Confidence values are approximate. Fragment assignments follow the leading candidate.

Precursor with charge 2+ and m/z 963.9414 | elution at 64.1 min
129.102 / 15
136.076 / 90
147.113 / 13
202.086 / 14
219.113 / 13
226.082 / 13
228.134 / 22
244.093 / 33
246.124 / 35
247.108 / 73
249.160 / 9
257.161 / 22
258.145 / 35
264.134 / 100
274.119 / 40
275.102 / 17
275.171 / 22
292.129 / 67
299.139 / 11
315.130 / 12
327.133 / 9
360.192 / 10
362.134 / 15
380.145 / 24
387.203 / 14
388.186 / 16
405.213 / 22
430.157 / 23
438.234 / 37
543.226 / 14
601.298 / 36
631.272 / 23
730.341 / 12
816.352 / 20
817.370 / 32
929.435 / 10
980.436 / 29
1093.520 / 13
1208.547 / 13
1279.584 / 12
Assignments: 147.113: y1 +K, 275.171: y2 +Q, 438.234: y3 +Y, 601.298: y4 +Y, 730.341: y5 +E, 817.370: y6 +S, 980.436: y7 +Y, 1093.520: y8 +I, 1208.547: y9 +D, 1279.584: y10 +A, 292.129: b2 +QY, 405.213: b3 +I, 129.102: y1-H2O, 257.161: y2-H2O, 258.145: y2-NH3, 274.119: b2-H2O, 275.102: b2-NH3, 387.203: b3-H2O, 388.186: b3-NH3, 631.272: b5-NH3, 816.352: b7-H2O, 929.435: b8-H2O, 264.134: a2, 226.082: internal-NE-H2O, 228.134: internal-IN, 244.093: internal-NE, 299.139: internal-YY-CO, 315.130: internal-NEA, 327.133: internal-YY, 362.134: internal-YSE-H2O, 380.145: internal-YSE, 430.157: internal-NEAD, 136.076: imm Y
First choice: QYINEADIYSEYYQK (0.99)
PTMs: none | Elemental formula: C88H123N19O30 | Mass error: -0.0 ppm | Cleavages seen: 12 of 14 | Residues the ladder does not order: Q1-Y2, N4-E5

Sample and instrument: Derived from Treponema denticola ATCC 35405. Experimental condition: strain: ATCC 35405. Protein digestion was performed with trypsin. Acquisition instrument: Q Exactive.